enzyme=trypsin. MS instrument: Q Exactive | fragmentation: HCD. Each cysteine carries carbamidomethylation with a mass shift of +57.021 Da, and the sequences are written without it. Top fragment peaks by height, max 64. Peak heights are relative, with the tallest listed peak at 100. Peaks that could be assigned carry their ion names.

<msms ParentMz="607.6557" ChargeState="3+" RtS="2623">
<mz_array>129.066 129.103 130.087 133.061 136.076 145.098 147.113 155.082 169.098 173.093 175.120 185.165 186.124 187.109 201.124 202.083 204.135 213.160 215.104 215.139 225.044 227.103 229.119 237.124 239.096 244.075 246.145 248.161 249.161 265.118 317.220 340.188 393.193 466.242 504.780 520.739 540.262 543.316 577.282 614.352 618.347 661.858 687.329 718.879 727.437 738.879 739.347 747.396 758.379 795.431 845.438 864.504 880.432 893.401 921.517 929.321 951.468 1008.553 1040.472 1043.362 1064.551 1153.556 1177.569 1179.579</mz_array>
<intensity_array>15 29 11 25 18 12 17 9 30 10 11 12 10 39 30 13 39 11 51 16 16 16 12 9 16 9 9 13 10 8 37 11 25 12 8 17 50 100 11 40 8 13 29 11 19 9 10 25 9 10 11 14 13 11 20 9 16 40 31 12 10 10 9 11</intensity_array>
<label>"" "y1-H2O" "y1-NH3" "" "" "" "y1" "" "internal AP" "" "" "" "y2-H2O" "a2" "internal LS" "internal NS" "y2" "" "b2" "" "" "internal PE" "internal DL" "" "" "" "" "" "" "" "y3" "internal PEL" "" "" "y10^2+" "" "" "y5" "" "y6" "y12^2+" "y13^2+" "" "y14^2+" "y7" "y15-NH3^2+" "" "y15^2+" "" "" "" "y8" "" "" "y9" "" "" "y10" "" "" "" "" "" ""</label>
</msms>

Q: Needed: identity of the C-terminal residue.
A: K (lysine).

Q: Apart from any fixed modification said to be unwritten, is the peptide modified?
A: Negative.

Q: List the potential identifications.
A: VDLGNSNLSGHLAPELGK
Estimated probability: 99%

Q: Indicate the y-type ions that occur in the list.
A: y1, y2, y3, y5, y6, y7, y8, y9, y10, y12, y13, y14 and y15.

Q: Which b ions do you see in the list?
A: b2.